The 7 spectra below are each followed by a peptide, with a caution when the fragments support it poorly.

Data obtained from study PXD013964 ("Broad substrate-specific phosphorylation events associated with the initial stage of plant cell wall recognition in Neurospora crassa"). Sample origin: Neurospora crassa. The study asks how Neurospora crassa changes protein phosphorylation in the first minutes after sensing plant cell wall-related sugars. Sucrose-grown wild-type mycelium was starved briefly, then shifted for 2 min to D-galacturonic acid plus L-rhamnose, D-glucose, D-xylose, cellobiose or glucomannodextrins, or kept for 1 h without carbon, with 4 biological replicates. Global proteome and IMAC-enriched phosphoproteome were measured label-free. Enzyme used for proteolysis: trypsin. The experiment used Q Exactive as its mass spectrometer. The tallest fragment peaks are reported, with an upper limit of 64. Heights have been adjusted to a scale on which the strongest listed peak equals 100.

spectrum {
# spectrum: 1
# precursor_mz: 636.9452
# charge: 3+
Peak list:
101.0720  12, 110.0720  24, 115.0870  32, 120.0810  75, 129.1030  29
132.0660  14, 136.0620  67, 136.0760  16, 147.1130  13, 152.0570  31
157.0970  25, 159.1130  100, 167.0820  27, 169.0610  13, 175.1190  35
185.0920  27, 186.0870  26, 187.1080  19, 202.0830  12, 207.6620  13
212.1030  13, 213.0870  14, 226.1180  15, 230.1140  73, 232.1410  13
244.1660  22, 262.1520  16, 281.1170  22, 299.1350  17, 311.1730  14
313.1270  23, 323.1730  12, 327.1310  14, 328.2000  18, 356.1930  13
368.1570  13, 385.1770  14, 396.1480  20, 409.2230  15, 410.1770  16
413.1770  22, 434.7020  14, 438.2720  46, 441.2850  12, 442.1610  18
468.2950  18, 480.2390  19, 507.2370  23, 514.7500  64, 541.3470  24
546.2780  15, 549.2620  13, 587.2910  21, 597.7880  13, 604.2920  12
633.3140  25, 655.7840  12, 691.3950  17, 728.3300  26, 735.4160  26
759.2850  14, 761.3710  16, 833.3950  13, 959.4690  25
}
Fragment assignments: y1 +R = 175.1190, y2 +S = 262.1520, y3 +F = 409.2230, y4 +H = 546.2780, y5 +S = 633.3140, y6 +Q = 761.3710, y8 +PT = 959.4690, y8²⁺ = 480.2390, y11²⁺ +PSS[+79.9663] = 655.7840, b2 +SV = 187.1080, y9-H3PO4²⁺ = 514.7500, a2 = 159.1130, prec-H3PO4³⁺ = 604.2920, internal-PSN = 299.1350, internal-PSNN = 413.1770, Imm-Q = 101.0720, Imm-H = 110.0720, Imm-F = 120.0810
Ranked matches: {"SVPSNNPSS[+79.9663]PTQSHFSR": "good, 95%"}
Theoretical neutral mass: 1907.8163 Da
Backbone bonds with an ion: 9 of 16
Order not shown by the fragments: S1-V2, P3-N6, P7-S9, P10-T11

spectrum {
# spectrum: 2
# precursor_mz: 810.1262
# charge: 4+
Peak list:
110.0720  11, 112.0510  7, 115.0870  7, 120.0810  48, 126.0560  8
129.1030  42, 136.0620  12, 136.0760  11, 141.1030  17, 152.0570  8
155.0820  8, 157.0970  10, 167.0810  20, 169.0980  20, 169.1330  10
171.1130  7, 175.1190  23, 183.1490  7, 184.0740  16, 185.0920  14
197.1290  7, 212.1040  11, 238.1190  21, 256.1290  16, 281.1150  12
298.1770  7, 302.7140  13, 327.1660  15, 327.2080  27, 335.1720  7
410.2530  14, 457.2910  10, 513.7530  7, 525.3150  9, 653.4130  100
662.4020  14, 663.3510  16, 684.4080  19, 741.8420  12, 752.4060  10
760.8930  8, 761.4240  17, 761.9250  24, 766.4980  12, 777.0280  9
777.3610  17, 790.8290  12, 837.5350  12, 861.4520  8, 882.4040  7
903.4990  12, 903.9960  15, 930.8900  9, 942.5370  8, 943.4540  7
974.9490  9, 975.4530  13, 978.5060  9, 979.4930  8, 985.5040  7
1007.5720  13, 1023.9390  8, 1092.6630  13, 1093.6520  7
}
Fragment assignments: y4 = 457.2910, y6 +PV = 653.4130, y6²⁺ = 327.2080, y7 +L = 766.4980, y8 +A = 837.5350, y11 +PSA = 1092.6630, y1-H2O = 129.1030, b2-H3PO4 = 184.0740, b14-H3PO4²⁺ = 790.8290, b19-H3PO4²⁺ = 1023.9390, internal-SPA-H2O = 238.1190, internal-SPA = 256.1290, internal-APSA = 327.1660, internal-PVGR = 410.2530
Ranked matches: {"NS[+79.9663]M[+15.9949]RPATESREGS[+79.9663]VPNSPAPSAALPVGRPK at M+1": "speculative, 20%", "NS[+79.9663]M[+15.9949]RPATES[+79.9663]REGSVPNSPAPSAALPVGRPK at M+1": "speculative, 15%", "NS[+79.9663]M[+15.9949]RPAT[+79.9663]ESREGSVPNSPAPSAALPVGRPK at M+1": "speculative, 10%", "NS[+79.9663]M[+15.9949]RPATESREGSVPNS[+79.9663]PAPSAALPVGRPK at M+1": "speculative, 5%"}
These differ only in where the modification sits.

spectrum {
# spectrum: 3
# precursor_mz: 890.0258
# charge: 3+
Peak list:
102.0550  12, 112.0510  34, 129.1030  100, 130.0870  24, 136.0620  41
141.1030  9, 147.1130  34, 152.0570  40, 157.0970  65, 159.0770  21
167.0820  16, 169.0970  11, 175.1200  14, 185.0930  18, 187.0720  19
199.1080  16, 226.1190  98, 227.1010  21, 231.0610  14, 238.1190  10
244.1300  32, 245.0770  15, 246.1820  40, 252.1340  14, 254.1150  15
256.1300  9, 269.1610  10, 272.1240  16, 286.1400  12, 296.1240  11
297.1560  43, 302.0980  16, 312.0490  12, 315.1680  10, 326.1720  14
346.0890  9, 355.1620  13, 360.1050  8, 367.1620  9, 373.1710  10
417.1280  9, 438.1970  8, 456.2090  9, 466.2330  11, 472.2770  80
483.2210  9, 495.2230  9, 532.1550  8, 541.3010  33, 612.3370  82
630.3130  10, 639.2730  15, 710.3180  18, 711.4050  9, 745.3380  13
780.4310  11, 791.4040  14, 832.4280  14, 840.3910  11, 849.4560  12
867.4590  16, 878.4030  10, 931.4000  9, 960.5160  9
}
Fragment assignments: y1 +K = 147.1130, y2 +V = 246.1820, y4 +PE = 472.2770, y5 +S[+79.9663] = 639.2730, y6 +A = 710.3180, b2 +GV = 157.0970, b3 +S = 244.1300, b4 +A = 315.1680, y1-NH3 = 130.0870, y5-H3PO4 = 541.3010, y6-H3PO4 = 612.3370, y7-H3PO4 = 711.4050, y8-H3PO4 = 878.4030, y9-H3PO4²⁺ = 483.2210, b3-H2O = 226.1190, b4-H2O = 297.1560, a2 = 129.1030, internal-AP-CO = 141.1030, internal-SA = 159.0770, internal-PS-H2O = 167.0820, internal-AP = 169.0970, internal-PS = 185.0930, internal-DA = 187.0720, internal-PE-CO = 199.1080, internal-PE = 227.1010, internal-DD = 231.0610, internal-SAP-H2O = 238.1190, internal-DE = 245.0770, internal-PSS-H2O = 254.1150, internal-SAP = 256.1300, internal-PSS = 272.1240, internal-VDA = 286.1400, internal-DAD = 302.0980, internal-PEV = 326.1720, internal-DDD = 346.0890, internal-DDE = 360.1050, internal-PSST = 373.1710, internal-DADD = 417.1280, Imm-E = 102.0550
Ranked matches: {"GVSAPSSTTGVDADDDESS[+79.9663]VAS[+79.9663]PEVK at M+1": "tentative, 60%", "GVSAPSSTTGVDADDDES[+79.9663]SVAS[+79.9663]PEVK at M+1": "speculative, 25%"}
These differ only in where the modification sits.

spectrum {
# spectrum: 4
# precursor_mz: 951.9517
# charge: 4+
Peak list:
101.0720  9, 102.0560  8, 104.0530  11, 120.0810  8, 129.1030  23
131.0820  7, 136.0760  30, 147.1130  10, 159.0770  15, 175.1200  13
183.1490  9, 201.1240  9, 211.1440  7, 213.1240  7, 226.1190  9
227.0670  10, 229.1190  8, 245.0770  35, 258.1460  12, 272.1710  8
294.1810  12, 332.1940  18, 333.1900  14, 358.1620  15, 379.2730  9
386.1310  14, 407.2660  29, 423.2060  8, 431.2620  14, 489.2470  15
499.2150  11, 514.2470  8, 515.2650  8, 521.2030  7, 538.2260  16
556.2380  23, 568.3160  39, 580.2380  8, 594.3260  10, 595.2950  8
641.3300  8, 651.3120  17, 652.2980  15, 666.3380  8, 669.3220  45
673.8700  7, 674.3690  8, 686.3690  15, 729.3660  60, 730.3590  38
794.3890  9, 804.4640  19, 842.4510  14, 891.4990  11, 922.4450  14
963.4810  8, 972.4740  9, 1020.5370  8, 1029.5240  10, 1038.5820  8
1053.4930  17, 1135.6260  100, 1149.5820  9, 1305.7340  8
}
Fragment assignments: y1 +K = 147.1130, y3 +NA = 332.1940, y4 +V = 431.2620, y5 +Y = 594.3260, y7 +PL = 804.4640, y8 +S = 891.4990, y9 +E = 1020.5370, y10 +E = 1149.5820, b2 +SA = 159.0770, b3 +V = 258.1460, y1-H2O = 129.1030, y2-NH3 = 201.1240, a2 = 131.0820, Imm-Q = 101.0720, Imm-E = 102.0560, Imm-M = 104.0530, Imm-Y = 136.0760
Ranked matches: {"SAVPPPM[+15.9949]TAAQQMPPPQS[+79.9663]PEMASGAVEESPLYVNAK at M+1": "speculative, 30%", "SAVPPPMTAAQQM[+15.9949]PPPQS[+79.9663]PEMASGAVEESPLYVNAK at M+1": "speculative, 25%", "SAVPPPMTAAQQMPPPQS[+79.9663]PEM[+15.9949]ASGAVEESPLYVNAK at M+1": "speculative, 20%", "SAVPPPM[+15.9949]T[+79.9663]AAQQMPPPQSPEMASGAVEESPLYVNAK at M+1": "speculative, 5%"}
These differ only in where the modification sits.

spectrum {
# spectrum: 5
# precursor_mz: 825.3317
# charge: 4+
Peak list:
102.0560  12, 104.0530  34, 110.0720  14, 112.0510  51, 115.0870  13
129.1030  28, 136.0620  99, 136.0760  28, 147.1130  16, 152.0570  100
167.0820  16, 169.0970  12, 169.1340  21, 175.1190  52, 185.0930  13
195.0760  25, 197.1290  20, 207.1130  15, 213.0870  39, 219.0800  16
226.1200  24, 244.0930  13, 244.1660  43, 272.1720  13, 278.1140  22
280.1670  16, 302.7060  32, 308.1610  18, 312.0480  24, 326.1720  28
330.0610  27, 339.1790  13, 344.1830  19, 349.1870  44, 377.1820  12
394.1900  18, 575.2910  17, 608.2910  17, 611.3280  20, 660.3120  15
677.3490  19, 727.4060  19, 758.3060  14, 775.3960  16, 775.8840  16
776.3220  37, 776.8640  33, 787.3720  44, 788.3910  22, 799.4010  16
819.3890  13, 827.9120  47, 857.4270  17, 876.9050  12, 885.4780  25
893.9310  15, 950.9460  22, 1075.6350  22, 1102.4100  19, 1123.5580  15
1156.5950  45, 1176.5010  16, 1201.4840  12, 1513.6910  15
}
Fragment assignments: y1 +R = 175.1190, b2 +VP = 197.1290, b3 +E = 326.1720, b7 = 758.3060, b11 = 1102.4100, b12 +V = 1201.4840, y6-H3PO4 = 677.3490, y6-H3PO4²⁺ = 339.1790, y17-H3PO4²⁺ = 876.9050, b3-H2O = 308.1610, a2 = 169.1340, Imm-E = 102.0560, Imm-M = 104.0530, Imm-H = 110.0720
Ranked matches: {"VPEADMDGDGDVDMGGEAARQPS[+79.9663]AAPS[+79.9663]QAHR at M+1": "good, 90%"}
Theoretical neutral mass: 3296.2901 Da
Backbone bonds with an ion: 6 of 30
Order not shown by the fragments: V1-P2, A4-D7, G8-D11, D13-H30

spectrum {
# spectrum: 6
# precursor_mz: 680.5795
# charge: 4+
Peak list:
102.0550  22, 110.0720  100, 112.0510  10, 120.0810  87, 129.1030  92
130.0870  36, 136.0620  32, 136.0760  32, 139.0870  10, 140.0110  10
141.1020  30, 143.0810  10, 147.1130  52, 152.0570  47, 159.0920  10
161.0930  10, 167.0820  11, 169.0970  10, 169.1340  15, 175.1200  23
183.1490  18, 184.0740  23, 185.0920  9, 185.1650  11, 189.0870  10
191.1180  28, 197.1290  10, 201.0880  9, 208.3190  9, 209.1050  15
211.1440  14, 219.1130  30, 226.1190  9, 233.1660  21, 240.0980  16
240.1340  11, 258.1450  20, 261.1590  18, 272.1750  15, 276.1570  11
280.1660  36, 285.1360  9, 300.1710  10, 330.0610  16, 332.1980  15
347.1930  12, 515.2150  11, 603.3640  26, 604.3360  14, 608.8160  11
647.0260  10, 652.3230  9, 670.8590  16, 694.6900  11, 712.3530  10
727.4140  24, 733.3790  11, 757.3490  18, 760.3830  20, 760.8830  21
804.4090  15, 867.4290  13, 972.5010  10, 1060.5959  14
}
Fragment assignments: y1 +K = 147.1130, y2 +E = 276.1570, y3 +A = 347.1930, y6 +SGL = 604.3360, y7 +E = 733.3790, y8 +A = 804.4090, y18²⁺ = 972.5010, b2 +TS = 189.0870, y1-H2O = 129.1030, y1-NH3 = 130.0870, y2-H2O = 258.1450, a2 = 161.0930, Imm-E = 102.0550, Imm-H = 110.0720, Imm-F = 120.0810
Ranked matches: {"TSS[+79.9663]PLAHFESRPLVSSHAESGLAEK at M+2": "fair, 70%", "TSSPLAHFESRPLVS[+79.9663]SHAESGLAEK at M+2": "speculative, 10%"}
These differ only in where the modification sits.

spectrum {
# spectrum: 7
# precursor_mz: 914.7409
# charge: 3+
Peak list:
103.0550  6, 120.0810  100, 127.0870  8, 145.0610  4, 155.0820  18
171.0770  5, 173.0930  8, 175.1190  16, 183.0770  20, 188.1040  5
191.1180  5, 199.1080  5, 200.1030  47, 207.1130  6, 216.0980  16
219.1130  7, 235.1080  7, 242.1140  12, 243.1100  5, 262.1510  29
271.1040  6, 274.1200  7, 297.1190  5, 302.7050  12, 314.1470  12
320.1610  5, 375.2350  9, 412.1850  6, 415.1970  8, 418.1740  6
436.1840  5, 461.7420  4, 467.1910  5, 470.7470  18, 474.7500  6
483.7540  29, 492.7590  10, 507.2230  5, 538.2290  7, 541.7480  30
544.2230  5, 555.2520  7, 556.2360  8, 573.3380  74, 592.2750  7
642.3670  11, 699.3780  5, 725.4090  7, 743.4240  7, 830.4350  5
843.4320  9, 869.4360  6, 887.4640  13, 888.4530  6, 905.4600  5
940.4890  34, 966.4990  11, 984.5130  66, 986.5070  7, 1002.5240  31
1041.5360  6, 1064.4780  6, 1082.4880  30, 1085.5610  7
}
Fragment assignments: y1 +R = 175.1190, y2 +S = 262.1510, y3 +L = 375.2350, y5 +PT = 573.3380, y10 = 1082.4880, y10²⁺ = 541.7480, y11²⁺ +T = 592.2750, b2 +AQ = 200.1030, b3 +N = 314.1470, b4 +T = 415.1970, y7-H2O²⁺ = 412.1850, y8-H3PO4 = 830.4350, y9-H3PO4 = 887.4640, y10-H3PO4 = 984.5130, y10-H2O = 1064.4780, y10-H3PO4²⁺ = 492.7590, y11-H3PO4 = 1085.5610, b2-NH3 = 183.0770, b3-NH3 = 297.1190, b6-H2O = 555.2520, b6-NH3 = 556.2360, internal-PG-CO = 127.0870, internal-GS = 145.0610, internal-PG = 155.0820, internal-AT = 173.0930, internal-NT-CO = 188.1040, internal-FA-CO = 191.1180, internal-TP = 199.1080, internal-SF-CO = 207.1130, internal-NT = 216.0980, internal-FA = 219.1130, internal-SF = 235.1080, internal-PGS = 242.1140, internal-QN = 243.1100, internal-FAT = 320.1610, Imm-F = 120.0810
Ranked matches: {"AQNTGTSTGSFGSGSFATPGSTS[+79.9663]PTLSR at M+1": "fair, 80%"}